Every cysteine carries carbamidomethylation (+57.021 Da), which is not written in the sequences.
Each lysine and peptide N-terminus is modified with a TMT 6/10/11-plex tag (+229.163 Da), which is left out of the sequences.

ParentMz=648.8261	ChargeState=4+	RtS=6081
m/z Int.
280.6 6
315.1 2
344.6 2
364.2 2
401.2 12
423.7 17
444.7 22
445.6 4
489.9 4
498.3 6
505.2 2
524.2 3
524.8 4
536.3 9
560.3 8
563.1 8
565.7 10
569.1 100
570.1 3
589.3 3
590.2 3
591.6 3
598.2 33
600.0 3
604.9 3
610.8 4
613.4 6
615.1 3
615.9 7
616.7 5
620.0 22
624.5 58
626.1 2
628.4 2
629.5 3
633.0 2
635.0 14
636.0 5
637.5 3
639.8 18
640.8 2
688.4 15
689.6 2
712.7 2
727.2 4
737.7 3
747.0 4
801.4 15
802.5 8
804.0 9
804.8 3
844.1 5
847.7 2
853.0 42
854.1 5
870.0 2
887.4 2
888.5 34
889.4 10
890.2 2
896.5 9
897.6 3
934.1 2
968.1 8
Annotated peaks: b5^2 401.2 | b6^2 444.7 | y3 560.3 | y11^3 569.1 | b3 589.3 | y12^3 598.2 | parent-H3PO4^4 624.5 | y4-H3PO4 629.5 | y7^2 635.0 | b4 688.4 | b4+i 689.6 | y4 727.2 | y9^2 747.0 | b5 801.4 | b5+i 802.5 | y11-H3PO4^2 804.0 | y11^2 853.0 | b6 888.5 | b6+i 889.4 | y12^2 896.5 | b14-H3PO4^2 968.1
Interpretation: TEEVLSPDGS[Phospho]PSKS[Phospho]PSK 95%
Monoisotopic mass: 2591.2741 Da
Share of listed intensity explained: 67%
Bond coverage: 8 of 16
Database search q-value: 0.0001
Source protein: Gamma-adducin (Add3, Q9QYB5)
Protein's organism: Mus musculus
Neutral mass: 2591.275 Da
Order not fixed by the main ion series: T1-E3, P7-D8, G9-S10, P11-K13, P15-K17

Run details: The sample was taken from Mus musculus. Experimental condition: material: striatum; treatment: L-DOPA; extract: phosphopeptide enrichment (Fe-NTA). The sample was digested using trypsin. Acquired on Orbitrap Fusion with CID. Expect fragment mass errors of up to 0.5 m/z.